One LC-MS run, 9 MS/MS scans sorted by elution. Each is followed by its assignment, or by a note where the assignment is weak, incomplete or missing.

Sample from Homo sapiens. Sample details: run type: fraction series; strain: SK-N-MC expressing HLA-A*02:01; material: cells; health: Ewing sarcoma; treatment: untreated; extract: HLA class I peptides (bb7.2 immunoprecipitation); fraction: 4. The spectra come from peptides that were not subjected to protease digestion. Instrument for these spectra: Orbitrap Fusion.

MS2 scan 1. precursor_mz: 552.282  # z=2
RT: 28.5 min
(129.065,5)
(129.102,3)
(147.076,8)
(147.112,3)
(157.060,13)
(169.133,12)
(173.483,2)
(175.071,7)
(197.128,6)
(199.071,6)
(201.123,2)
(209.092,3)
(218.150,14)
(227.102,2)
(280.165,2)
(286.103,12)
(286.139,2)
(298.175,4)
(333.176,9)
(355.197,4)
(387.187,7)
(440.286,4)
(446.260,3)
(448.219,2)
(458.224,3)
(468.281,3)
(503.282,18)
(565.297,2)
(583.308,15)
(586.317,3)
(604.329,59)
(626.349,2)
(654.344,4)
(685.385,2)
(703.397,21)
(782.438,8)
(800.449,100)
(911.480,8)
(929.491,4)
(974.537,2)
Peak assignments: 147.076 y1 | 604.329 y5 | 703.397 y6 | 800.449 y7 | 929.491 y8 | 175.071 b2 | 129.065 y1-H2O | 458.224 y4-H2O | 586.317 y5-H2O | 685.385 y6-H2O | 782.438 y7-H2O | 911.480 y8-H2O | 157.060 b2-H2O | 286.103 b3-H2O | 169.133 PV-CO internal | 197.128 PV internal | 201.123 TV internal | 209.092 EP-H2O internal | 227.102 EP internal
Top candidate: SSEPVKETVQ
Match confidence: 98%
Next best: n/a
Monoisotopic mass: 1102.5506 Da
Backbone bonds with an ion: 5 of 9

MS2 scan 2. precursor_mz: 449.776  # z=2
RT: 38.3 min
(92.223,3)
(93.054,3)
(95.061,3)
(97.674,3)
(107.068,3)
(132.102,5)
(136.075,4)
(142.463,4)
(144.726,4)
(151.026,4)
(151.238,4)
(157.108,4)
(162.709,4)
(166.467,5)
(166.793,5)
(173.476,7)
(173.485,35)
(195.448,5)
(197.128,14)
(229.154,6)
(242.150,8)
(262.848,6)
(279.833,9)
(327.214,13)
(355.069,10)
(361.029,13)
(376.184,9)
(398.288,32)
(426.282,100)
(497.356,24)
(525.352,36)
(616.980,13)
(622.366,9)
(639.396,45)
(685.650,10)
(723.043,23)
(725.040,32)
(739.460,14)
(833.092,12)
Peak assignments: 132.102 y1 | 327.214 b3 | 426.282 b4 | 525.352 b5 | 639.396 b6 | 242.150 y2-H2O | 622.366 b6-NH3 | 398.288 a4 | 497.356 a5
Top candidate: RVAVVNQI
Match confidence: 95%
Next best: n/a
Monoisotopic mass: 897.5396 Da
Backbone bonds with an ion: 5 of 7

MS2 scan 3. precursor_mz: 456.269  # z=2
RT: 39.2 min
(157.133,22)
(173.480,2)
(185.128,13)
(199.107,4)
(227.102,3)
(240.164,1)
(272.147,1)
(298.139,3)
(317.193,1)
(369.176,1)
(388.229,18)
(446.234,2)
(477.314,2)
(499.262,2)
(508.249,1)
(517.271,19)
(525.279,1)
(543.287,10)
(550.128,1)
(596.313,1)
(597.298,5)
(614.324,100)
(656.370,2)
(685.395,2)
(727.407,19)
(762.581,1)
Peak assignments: 317.193 y3 | 388.229 y4 | 517.271 y5 | 614.324 y6 | 727.407 y7 | 185.128 b2 | 499.262 y5-H2O | 596.313 y6-H2O | 597.298 y6-NH3 | 157.133 a2 | 199.107 PE-CO internal | 227.102 PE internal | 298.139 PEA internal | 369.176 PEAA internal | 525.279 PEAAR internal
Top candidate: AILPEAARA
Match confidence: 98%
Next best: n/a
Monoisotopic mass: 910.5236 Da
Backbone bonds with an ion: 5 of 8

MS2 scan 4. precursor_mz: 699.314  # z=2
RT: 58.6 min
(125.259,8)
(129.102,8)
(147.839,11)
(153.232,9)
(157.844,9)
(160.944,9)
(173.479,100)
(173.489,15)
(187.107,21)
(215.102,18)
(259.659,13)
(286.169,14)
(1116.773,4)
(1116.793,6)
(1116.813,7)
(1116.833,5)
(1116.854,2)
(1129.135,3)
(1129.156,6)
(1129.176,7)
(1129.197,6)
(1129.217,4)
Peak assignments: no ion series assigned
Top candidate: no reliable match

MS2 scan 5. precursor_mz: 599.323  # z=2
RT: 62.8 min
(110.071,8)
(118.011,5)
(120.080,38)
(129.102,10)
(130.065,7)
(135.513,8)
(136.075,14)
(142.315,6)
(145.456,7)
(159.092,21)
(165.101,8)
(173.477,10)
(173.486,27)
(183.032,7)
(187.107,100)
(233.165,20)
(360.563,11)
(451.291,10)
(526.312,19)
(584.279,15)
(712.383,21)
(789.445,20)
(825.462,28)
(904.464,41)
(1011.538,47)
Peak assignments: no ion series assigned
Top candidate: unassigned

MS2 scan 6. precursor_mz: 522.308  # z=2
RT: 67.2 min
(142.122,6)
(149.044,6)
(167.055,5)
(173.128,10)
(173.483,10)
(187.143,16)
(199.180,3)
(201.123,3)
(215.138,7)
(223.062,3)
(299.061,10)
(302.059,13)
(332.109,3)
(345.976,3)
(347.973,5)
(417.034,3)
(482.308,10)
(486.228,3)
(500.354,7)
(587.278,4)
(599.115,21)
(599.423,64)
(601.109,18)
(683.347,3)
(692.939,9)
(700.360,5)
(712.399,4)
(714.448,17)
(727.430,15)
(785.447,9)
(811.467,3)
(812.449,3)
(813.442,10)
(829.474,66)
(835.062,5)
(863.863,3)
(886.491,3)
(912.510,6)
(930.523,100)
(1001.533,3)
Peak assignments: no ion series assigned
Top candidate: unknown

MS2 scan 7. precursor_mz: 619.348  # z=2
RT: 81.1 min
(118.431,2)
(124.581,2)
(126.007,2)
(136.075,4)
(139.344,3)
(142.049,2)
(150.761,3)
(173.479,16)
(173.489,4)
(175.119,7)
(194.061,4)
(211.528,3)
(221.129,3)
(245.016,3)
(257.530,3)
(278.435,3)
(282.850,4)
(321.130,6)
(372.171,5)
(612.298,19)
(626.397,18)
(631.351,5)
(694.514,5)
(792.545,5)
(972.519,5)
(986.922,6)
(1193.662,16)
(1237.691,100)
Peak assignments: no ion series assigned
Top candidate: no confident match

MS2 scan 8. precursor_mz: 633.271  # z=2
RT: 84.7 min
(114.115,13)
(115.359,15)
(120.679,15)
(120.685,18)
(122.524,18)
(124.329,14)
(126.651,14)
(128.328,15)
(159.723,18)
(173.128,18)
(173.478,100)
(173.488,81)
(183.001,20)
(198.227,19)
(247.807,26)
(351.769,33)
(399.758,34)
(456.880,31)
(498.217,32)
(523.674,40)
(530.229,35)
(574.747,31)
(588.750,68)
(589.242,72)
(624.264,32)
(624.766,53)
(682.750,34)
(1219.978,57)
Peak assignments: no ion series assigned
Top candidate: no confident match

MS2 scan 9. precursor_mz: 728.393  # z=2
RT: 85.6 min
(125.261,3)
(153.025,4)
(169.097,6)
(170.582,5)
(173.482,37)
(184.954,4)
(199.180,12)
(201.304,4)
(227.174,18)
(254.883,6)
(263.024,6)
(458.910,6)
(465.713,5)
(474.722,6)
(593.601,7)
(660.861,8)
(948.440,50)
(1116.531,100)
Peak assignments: no ion series assigned
Top candidate: unidentified